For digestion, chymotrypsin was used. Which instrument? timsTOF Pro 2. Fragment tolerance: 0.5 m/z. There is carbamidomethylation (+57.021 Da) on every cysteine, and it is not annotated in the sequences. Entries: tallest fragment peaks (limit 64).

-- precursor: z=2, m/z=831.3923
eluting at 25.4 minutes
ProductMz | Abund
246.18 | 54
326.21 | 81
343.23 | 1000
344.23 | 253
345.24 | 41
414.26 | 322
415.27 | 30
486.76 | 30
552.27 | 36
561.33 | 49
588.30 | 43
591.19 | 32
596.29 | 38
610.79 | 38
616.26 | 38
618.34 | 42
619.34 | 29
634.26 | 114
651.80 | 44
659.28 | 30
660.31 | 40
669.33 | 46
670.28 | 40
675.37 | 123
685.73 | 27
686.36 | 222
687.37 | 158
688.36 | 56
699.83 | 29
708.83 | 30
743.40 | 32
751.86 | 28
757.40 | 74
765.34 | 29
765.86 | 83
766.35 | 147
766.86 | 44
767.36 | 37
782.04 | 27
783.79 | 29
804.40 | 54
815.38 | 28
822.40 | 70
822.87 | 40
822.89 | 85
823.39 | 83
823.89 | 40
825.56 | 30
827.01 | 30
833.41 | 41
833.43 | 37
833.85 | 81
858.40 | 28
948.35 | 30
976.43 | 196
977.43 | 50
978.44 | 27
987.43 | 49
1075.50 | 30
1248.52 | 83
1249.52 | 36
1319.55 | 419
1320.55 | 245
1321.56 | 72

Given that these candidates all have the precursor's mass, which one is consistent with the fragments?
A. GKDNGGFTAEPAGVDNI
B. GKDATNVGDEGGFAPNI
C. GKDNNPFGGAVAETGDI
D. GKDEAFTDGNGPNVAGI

Option: B; peptide: GKDATNVGDEGGFAPNI. How many b and y ions match? 8 for A, 18 for B, 2 for C and 2 for D.

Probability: 0.99
Annotated peaks: 246.18 -> y2, 326.21 -> y3-NH3, 343.23 -> y3, 414.26 -> y4, 415.27 -> y4 isotope, 561.33 -> y5, 618.34 -> y6, 669.33 -> b7-NH3, 675.37 -> y7, 686.36 -> b7, 743.40 -> b8, 765.86 -> b16²⁺, 804.40 -> y8, 822.40 -> precursor-H2O²⁺, 858.40 -> b9, 976.43 -> y10, 977.43 -> y10 isotope, 987.43 -> b10, 1075.50 -> y11, 1248.52 -> b13, 1249.52 -> b13 isotope, 1319.55 -> b14, 1320.55 -> b14 isotope